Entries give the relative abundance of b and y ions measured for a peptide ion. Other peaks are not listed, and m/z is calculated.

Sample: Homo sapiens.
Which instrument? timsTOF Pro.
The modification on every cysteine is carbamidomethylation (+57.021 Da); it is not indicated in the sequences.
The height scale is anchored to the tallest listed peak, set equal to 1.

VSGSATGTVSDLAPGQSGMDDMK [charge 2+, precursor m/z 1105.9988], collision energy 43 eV
1. (278.153, 1.00) "y2"
2. (503.246, 0.52) "b6"
3. (760.384, 0.44) "b9"
4. (962.443, 0.28) "b11"
5. (968.381, 0.46) "y9"
6. (1065.434, 0.30) "y10"
7. (1075.527, 0.33) "b12"
8. (1136.471, 0.33) "y11"
9. (1146.564, 0.32) "b13"

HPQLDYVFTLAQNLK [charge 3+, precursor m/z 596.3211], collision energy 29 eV
1. (235.119, 0.80) "b2"
2. (260.197, 0.67) "y2"
3. (363.178, 0.23) "b3"
4. (374.240, 0.54) "y3"
5. (502.298, 0.85) "y4"
6. (573.336, 0.74) "y5"
7. (591.289, 0.46) "b5"
8. (686.420, 0.89) "y6"
9. (754.352, 0.34) "b6"
10. (787.467, 0.48) "y7"
11. (853.420, 1.00) "b7"
12. (934.536, 0.37) "y8"
13. (1000.489, 0.39) "b8"
14. (1101.536, 0.79) "b9"

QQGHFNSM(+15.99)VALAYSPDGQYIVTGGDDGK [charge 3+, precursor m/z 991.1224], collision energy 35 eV
1. (548.231, 0.43) "y6"
2. (558.748, 0.93) "b10 2+"
3. (598.273, 0.57) "b5"
4. (615.290, 0.31) "b11 2+"
5. (649.279, 0.26) "y7"
6. (650.809, 0.72) "b12 2+"
7. (711.331, 0.75) "y14 2+"
8. (712.316, 0.48) "b6"
9. (732.340, 0.47) "b13 2+"
10. (748.347, 0.98) "y8"
11. (775.856, 1.00) "b14 2+"
12. (836.378, 0.71) "y16 2+"
13. (861.431, 0.29) "y9"
14. (974.436, 0.93) "b18 2+"
15. (1024.495, 0.23) "y10"
16. (1112.510, 0.46) "b20 2+"
17. (1229.573, 0.64) "b11"

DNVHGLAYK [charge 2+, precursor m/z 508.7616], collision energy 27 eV
1. (230.077, 1.00) "b2"
2. (310.176, 0.73) "y2"
3. (329.146, 0.54) "b3"
4. (381.213, 0.58) "y3"
5. (466.204, 0.62) "b4"
6. (523.226, 0.65) "b5"
7. (551.319, 0.54) "y5"
8. (636.310, 0.38) "b6"
9. (688.378, 0.58) "y6"
10. (707.347, 0.39) "b7"

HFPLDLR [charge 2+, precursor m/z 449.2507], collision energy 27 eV
1. (285.135, 0.59) "b2"
2. (288.203, 0.89) "y2"
3. (516.314, 0.59) "y4"
4. (610.298, 1.00) "b5"
5. (613.367, 0.23) "y5"
6. (760.435, 0.72) "y6"

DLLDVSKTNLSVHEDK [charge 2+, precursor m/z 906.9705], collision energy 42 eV
1. (342.202, 0.23) "b3"
2. (556.298, 0.28) "b5"
3. (643.330, 1.00) "b6"
4. (714.342, 0.19) "y6"
5. (827.426, 0.14) "y7"
6. (986.515, 0.29) "b9"
7. (1099.599, 0.05) "b10"

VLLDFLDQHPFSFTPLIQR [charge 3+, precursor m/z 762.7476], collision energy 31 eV
1. (213.160, 0.68) "b2"
2. (313.703, 0.87) "y5 2+"
3. (326.244, 0.52) "b3"
4. (588.339, 0.36) "b5"
5. (603.338, 0.55) "y10 2+"
6. (626.398, 0.60) "y5"
7. (727.446, 0.36) "y6"
8. (735.896, 0.52) "y12 2+"
9. (793.410, 0.97) "y13 2+"
10. (830.922, 0.60) "b14 2+"
11. (849.952, 0.41) "y14 2+"
12. (874.515, 0.55) "y7"
13. (923.486, 0.56) "y15 2+"
14. (980.999, 0.36) "y16 2+"
15. (1037.542, 1.00) "y17 2+"
16. (1094.083, 0.52) "y18 2+"
17. (1205.668, 0.06) "y10"

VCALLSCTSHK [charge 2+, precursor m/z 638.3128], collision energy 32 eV
1. (260.106, 0.36) "b2"
2. (284.172, 0.34) "y2"
3. (331.143, 0.73) "b3"
4. (371.204, 0.66) "y3"
5. (444.228, 1.00) "b4"
6. (472.251, 0.60) "y4"
7. (557.312, 0.45) "b5"
8. (632.282, 0.58) "y5"
9. (644.344, 0.58) "b6"
10. (719.314, 0.89) "y6"
11. (804.374, 0.44) "b7"
12. (832.398, 0.87) "y7"
13. (945.482, 0.63) "y8"
14. (1016.519, 0.81) "y9"
15. (1176.550, 0.21) "y10"

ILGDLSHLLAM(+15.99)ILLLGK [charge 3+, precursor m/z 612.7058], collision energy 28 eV
1. (430.302, 0.37) "y4"
2. (543.386, 0.61) "y5"
3. (590.823, 0.87) "b11 2+"
4. (719.447, 0.41) "y13 2+"
5. (736.399, 0.52) "b7"
6. (805.471, 0.70) "y15 2+"
7. (862.013, 1.00) "y16 2+"
8. (1100.711, 0.74) "y10"
9. (1180.639, 0.58) "b11"